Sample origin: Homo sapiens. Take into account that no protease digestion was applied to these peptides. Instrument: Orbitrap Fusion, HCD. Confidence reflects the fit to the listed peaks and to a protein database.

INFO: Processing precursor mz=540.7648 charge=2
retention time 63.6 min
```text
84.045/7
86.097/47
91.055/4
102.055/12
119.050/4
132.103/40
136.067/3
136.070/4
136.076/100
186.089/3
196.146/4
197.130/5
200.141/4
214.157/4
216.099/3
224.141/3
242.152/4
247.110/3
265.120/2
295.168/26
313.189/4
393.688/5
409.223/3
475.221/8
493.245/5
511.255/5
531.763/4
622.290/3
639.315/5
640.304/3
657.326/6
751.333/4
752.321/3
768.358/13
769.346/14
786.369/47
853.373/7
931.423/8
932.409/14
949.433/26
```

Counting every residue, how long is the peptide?
Residue count: 9.

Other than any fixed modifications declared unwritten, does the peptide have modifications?
No modifications to list.

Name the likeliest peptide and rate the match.
  QLANTEEYI - 99%

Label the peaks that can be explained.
{"imm Y": 136.08, "b7": 786.37, "imm L/I": 86.10, "y1": 132.10, "y2": 295.17, "b8": 949.43, "b8-NH3": 932.41, "b7-NH3": 769.35, "b7-H2O": 768.36, "imm E": 102.06, "b8-H2O": 931.42, "imm E-H2O": 84.05, "b6": 657.33, "b5-NH3": 511.26, "b6-H2O": 639.32, "a2": 214.16, "b2": 242.15, "precursor-H2O++": 531.76, "b3": 313.19, "int NT": 216.10, "b2-H2O": 224.14, "int AN": 186.09, "b6-NH3": 640.30, "b4-H2O": 409.22}

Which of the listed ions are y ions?
y1 and y2.

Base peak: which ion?
m/z 136.076 is labelled imm Y, which refers to the immonium ion of tyrosine.

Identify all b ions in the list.
b2, b3, b6, b7 and b8.

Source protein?
Small nuclear ribonucleoprotein F (SNRPF, P62306), residues 43 to 51.